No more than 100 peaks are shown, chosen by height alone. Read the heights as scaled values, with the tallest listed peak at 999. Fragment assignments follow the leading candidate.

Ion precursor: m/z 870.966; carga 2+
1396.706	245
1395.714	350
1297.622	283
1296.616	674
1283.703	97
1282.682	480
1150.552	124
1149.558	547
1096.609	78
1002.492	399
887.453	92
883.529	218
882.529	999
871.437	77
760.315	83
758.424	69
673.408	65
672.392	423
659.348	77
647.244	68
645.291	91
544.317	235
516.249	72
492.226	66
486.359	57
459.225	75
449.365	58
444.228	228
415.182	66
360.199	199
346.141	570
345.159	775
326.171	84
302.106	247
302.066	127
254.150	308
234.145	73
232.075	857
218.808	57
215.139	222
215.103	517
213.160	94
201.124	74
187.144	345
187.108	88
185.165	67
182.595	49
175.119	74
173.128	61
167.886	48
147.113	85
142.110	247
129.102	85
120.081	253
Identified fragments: 147.113 [y1+] | 234.145 [y2+] | 672.392 [y6+] | 882.529 [y8+] | 1096.609 [y10+] | 1282.682 [y12+] | 215.103 [b2+] | 346.141 [b3+] | 459.225 [b4+] | 516.249 [b5+] | 645.291 [b6+] | 760.315 [b7+] | 129.102 [y1-H2O+] | 187.108 [a2+] | 326.171 [int PLD] | 415.182 [int LGED] | 883.529 [y8+ iso1]
Rank 1: DVMLGEDVPLPLDISK [0.90]
PTMs: none
Theoretical neutral mass: 1739.9015 Da
Matched intensity: 34%
Stretches of unproven order: D1-V2, P9-L10, P11-I14
Likely co-fragmented peptide: AC[Carbamidomethyl]IVFFDEVDAIGGAR, 2+, precursor 870.42. Ions: 175.119 [y1+] | 232.075 [b2+] | 345.159 [b3+] | 360.199 [y4+] | 444.228 [b4+] | 544.317 [y6+] | 659.348 [y7+] | 887.453 [y9+] | 1149.558 [y11+] | 1296.616 [y12+]

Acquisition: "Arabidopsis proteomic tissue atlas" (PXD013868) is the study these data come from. Source species: Arabidopsis thaliana. Digested with trypsin. Acquisition: HCD on Q Exactive HF.